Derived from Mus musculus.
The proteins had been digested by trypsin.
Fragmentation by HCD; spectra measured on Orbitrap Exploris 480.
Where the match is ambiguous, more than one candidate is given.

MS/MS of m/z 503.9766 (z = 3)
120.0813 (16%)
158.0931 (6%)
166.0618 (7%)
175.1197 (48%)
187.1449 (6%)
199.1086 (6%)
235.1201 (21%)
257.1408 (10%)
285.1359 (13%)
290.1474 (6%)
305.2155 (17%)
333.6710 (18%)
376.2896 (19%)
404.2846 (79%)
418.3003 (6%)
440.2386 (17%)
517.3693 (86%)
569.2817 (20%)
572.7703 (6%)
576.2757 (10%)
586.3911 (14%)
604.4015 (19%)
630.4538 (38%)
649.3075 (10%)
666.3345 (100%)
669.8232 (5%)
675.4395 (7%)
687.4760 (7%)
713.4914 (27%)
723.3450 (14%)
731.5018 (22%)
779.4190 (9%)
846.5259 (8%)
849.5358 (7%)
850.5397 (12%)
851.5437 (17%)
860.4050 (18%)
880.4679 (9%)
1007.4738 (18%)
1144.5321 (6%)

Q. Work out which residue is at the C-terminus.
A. It is arginine (R).

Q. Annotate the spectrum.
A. 666.3345 y5, 517.3693 b2, 404.2846 b1, 175.1197 y1, 630.4538 b3, 713.4914 b4-H2O, 731.5018 b4, 569.2817 y4, 376.2896 a1, 333.6710 y5 2+, 305.2155 cleaved tag, 440.2386 y3, 649.3075 y5-NH3, 779.4190 y6, 880.4679 y7, 158.0931 y1-NH3

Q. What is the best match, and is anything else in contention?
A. [TMTpro]-VLLTLPEQHR (almost certain, 99%)

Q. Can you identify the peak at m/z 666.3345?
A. The identity of the m/z 666.3345 peak is y5: the last 5 residues (PEQHR), charge 1+.

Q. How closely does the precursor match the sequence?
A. Error +5.3 ppm vs. calculated m/z 503.9739.

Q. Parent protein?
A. Zinc finger FYVE domain-containing protein 26 (Zfyve26, Q5DU37), residues 1649 to 1658.

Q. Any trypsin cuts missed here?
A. No, none.